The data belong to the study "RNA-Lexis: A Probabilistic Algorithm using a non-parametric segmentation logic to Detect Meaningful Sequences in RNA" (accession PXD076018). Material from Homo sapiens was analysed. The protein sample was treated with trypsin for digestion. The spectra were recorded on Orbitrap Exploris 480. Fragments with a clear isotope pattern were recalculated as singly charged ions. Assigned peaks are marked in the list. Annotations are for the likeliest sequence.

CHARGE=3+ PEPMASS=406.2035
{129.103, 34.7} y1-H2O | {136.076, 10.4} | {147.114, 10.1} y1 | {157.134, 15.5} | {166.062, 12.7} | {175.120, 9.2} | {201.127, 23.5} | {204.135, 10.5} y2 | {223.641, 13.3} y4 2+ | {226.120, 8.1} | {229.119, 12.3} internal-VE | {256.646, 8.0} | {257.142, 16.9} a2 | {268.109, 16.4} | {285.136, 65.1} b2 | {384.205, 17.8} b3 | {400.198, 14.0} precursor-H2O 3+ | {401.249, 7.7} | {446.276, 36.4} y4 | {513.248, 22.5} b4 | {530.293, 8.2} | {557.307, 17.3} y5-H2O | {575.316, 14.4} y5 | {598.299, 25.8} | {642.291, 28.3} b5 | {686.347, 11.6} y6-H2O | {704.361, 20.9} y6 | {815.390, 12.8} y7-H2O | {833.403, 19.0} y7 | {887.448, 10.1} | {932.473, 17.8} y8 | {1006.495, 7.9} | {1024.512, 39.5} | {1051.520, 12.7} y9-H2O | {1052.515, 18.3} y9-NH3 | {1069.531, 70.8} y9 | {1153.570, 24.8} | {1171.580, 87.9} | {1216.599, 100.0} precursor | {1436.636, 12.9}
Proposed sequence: FHVEEEGK[+57.0215]GK
How sure: leaning, 75%
Close rivals: nothing close
Neutral mass: 1215.589 Da